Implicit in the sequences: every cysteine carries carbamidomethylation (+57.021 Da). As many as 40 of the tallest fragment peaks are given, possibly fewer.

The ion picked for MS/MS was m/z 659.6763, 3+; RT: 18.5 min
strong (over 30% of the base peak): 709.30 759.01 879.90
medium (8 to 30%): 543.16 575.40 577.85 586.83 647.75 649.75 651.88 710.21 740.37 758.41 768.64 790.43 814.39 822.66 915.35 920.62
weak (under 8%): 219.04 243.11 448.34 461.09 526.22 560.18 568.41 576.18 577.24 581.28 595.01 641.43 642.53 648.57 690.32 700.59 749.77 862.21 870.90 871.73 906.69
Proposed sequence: FANQVN[+0.9840]NQIQKQDLTSK
Confidence in the match: 0.60
Alternative assignments: FANQVNN[+0.9840]QIQKQDLTSK, probability 0.20; FANQVNNQIQKQ[+0.9840]DLTSK, probability 0.05
The site of the modification is ambiguous.
Taxon: Lactiplantibacillus plantarum
Neutral mass: 1976.007 Da
Peak assignments for the first candidate:
219.04,b(2)
448.34,y(4)
461.09,b(4)
543.16,b(5)-NH3 or y(14)-H2O+++
560.18,b(5)
595.01,y(10)++
651.88,y(11)++
709.30,y(12)++
759.01,y(13)++
814.39,y(14)-NH3++ or y(14)-H2O++
879.90,y(15)++
915.35,y(16)++

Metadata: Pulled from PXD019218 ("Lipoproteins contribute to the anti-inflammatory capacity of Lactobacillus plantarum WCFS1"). Species of origin: Lactiplantibacillus plantarum WCFS1. Culture supernatant proteins TCA-precipitated, SDS-PAGE, five gel slices per sample, in-gel trypsin digestion, C18 cleanup, nanoLC (EASY-nLC) on LTQ Orbitrap XL, label-free quantitation. Sample conditions: strain: WCFS1; material: culture supernatant proteins; medium: chemically defined medium; extract: TCA precipitation, SDS-PAGE gel slices; genotype: lgt deletion mutant; fraction: gel slice 5. enzyme=trypsin. Fragment ions were generated by CID. Low-resolution MS/MS; allow 0.5 m/z on fragment masses.